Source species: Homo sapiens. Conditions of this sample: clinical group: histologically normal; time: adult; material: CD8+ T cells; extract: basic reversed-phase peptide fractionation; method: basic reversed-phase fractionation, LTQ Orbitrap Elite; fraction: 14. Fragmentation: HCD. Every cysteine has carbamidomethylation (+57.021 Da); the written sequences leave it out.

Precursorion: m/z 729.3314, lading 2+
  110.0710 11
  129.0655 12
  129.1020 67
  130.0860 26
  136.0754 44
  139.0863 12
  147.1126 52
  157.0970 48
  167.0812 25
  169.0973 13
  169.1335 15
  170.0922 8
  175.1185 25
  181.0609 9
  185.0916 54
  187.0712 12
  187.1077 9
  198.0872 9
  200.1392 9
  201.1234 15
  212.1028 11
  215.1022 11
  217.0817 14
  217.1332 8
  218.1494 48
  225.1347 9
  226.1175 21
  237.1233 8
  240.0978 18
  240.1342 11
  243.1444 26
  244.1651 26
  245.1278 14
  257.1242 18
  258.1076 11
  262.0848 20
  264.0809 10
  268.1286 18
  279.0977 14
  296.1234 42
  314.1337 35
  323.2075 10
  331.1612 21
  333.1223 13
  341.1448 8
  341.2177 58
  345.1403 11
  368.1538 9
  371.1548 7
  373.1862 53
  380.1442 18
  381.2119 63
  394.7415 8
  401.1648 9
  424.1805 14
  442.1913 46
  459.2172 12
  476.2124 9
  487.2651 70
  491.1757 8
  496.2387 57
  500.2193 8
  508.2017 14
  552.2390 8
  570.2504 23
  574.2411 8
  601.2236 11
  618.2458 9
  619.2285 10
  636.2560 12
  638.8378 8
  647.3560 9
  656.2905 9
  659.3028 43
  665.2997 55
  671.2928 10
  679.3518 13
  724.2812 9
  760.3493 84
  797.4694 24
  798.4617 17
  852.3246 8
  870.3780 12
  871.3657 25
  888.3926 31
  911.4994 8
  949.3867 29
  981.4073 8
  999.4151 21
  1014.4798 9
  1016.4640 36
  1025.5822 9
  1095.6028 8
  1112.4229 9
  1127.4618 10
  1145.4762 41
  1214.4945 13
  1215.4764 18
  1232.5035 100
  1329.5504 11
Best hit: GAPSEQQTYDYAK (99%)
Mods: none | Formula: C63H92N16O24 | Precursor mass error: +0.8 ppm | Bonds covered: 10 of 12 | Protein's organism: Homo sapiens
Identified fragments:
  760.3493 y6
  129.1020 y1-H2O
  381.2119 y3
  496.2387 y4
  665.2997 y11 2+
  147.1126 y1
  218.1494 y2
  442.1913 b5
  136.0754 imm Y
  659.3028 y5
  296.1234 int PSE-H2O
  1016.4640 y8
  314.1337 int PSE
  130.0860 y1-NH3
  570.2504 b6
  226.1175 b3
  380.1442 int TYD
  201.1234 y2-NH3
  508.2017 int QTYD
  424.1805 b5-H2O
  129.0655 b2
  345.1403 int SEQ
  671.2928 int PSEQQT
  656.2905 y11-H2O 2+
  200.1392 y2-H2O
  552.2390 b6-H2O
  500.2193 y8-NH3 2+